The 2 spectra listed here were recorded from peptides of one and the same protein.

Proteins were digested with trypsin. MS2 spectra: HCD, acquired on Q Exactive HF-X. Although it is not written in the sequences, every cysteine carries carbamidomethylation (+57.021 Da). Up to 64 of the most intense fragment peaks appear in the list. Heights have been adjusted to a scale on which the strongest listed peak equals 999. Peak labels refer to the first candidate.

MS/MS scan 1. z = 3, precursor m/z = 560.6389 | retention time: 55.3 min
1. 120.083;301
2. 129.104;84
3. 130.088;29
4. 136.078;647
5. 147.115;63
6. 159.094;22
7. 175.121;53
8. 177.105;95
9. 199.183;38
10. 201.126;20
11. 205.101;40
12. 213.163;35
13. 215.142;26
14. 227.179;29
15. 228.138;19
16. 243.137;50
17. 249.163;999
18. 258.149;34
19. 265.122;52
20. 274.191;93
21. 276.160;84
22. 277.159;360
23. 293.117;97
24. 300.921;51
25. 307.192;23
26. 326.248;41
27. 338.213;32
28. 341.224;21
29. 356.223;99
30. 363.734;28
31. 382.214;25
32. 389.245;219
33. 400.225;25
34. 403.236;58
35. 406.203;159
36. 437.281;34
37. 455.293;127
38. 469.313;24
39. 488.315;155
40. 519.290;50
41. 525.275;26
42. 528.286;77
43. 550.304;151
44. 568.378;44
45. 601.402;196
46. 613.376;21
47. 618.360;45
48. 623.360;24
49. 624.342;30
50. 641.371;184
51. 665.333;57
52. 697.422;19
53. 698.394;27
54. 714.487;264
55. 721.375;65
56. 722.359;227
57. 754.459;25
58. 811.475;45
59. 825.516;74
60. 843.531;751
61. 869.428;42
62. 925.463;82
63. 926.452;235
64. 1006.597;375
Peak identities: 175.121: y(1) +R, 274.191: y(2) +V, 403.236: y(3) +E, 550.304: y(4) +F, 665.333: y(5) +N[+0.9840], 722.359: y(6) +G, 869.428: y(7) +F, 926.452: y(8) +G, 400.225: b(4), 528.286: b(5) +Q, 641.371: b(6) +L, 754.459: b(7) +I, 811.475: b(8) +G, 382.214: b(4)-H2O, 623.360: b(6)-H2O, 624.342: b(6)-NH3, 613.376: a(6), 341.224: int VQL, 120.083: immonium F
Call: GDKVQLIGFGN[+0.9840]FEVR - almost certain

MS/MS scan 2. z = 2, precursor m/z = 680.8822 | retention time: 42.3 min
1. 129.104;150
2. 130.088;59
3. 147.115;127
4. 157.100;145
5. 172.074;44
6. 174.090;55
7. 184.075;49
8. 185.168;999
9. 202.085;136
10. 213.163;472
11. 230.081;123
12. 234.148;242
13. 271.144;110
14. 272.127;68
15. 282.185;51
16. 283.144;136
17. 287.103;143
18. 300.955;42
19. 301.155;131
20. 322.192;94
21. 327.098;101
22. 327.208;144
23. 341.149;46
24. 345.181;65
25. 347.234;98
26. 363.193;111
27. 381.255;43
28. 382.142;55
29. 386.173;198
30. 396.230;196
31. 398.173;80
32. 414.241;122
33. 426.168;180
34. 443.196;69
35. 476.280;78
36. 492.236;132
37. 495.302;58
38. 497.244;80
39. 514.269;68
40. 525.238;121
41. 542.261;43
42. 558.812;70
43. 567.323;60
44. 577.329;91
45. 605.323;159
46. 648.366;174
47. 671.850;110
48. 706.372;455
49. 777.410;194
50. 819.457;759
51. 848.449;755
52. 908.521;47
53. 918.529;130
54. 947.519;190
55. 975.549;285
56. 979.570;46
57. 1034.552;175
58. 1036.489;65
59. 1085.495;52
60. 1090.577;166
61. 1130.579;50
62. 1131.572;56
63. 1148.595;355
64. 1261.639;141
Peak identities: 147.115: y(1) +K, 234.148: y(2) +S, 347.234: y(3) +L, 476.280: y(4) +E, 577.329: y(5) +T, 648.366: y(6) +A, 777.410: y(7) +E, 848.449: y(8) +A, 947.519: y(9) +V, 1034.552: y(10) +S, 1148.595: y(11) +N, 213.163: b(2) +LV, 327.208: b(3) +N, 414.241: b(4) +S, 129.104: y(1)-H2O, 130.088: y(1)-NH3, 1130.579: y(11)-H2O, 1131.572: y(11)-NH3, 396.230: b(4)-H2O, 495.302: b(5)-H2O, 567.323: b(6)-NH3, 185.168: a(2), 174.090: int NS-CO, 184.075: int NS-H2O, 202.085: int NS, 272.127: int AEA, 283.144: int VNS-H2O, 301.155: int VNS
Call: LVNSVAEATELSK - almost certain

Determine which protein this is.
HU family DNA-binding protein (hbs, A0A1D2JWY2, Brochothrix thermosphacta).

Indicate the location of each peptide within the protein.
LVNSVAEATELSK (7-19), GDKVQLIGFGNFEVR (40-54).

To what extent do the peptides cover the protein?
28 of 91 residues, which is 31%.